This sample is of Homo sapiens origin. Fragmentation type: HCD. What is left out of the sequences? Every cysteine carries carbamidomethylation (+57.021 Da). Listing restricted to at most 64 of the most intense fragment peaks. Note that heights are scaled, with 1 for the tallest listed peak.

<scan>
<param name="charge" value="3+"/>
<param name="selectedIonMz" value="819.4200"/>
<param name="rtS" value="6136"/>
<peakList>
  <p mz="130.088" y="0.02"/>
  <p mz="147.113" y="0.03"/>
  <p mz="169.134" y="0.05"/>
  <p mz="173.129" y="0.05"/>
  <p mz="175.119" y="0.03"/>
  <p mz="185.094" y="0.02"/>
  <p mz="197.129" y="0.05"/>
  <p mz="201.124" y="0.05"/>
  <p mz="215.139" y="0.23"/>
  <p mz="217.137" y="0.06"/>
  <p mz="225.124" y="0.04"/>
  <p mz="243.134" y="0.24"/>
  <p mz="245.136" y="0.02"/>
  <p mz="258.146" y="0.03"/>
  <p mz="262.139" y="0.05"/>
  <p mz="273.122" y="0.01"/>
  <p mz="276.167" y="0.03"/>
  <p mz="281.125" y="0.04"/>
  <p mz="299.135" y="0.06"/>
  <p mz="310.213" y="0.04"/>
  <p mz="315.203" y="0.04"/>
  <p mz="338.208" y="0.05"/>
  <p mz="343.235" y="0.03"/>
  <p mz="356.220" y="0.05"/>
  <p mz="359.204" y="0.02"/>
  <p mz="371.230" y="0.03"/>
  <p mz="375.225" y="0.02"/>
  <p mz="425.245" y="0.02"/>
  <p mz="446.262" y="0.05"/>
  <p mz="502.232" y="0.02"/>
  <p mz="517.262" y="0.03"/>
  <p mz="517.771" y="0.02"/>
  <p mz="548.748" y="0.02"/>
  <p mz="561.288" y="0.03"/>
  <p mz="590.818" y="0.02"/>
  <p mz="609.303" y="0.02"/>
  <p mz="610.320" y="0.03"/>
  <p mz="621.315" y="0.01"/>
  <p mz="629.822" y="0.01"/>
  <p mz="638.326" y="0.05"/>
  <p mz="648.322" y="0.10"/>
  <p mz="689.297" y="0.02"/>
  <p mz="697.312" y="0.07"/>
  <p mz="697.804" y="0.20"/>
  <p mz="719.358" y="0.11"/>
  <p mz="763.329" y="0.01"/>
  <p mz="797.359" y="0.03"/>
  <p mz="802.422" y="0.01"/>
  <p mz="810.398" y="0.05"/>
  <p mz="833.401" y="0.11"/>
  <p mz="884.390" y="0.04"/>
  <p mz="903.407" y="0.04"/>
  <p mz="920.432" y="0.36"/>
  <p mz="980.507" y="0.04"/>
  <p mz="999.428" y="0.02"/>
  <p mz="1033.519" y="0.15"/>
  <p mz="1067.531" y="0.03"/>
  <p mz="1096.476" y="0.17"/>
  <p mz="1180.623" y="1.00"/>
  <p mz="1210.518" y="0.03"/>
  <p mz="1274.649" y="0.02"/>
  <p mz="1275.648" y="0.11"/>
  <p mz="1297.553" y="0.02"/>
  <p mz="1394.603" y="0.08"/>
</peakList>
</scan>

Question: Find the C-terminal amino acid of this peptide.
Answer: K, lysine.

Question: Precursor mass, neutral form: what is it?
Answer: Computed: 2455.238 Da. Method: (m/z − 1.00728) × 3.

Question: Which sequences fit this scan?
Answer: YSNKEIFLWELISNASDALDK
Certainty: 0.99

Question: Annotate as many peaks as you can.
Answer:
130.09  y1-NH3
147.11  y1
262.14  y2
273.12  int. SNA
338.21  int. ELI-H2O
356.22  int. ELI
371.23  int. KEI
375.23  y3
446.26  y4
517.26  y10²⁺
561.29  y5
638.33  y12²⁺
648.32  y6
719.36  y7
833.40  y8
903.41  y9-NH3
920.43  y9
1033.52  y10
1275.65  y12

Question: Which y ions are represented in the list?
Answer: y1, y2, y3, y4, y5, y6, y7, y8, y9, y10 and y12.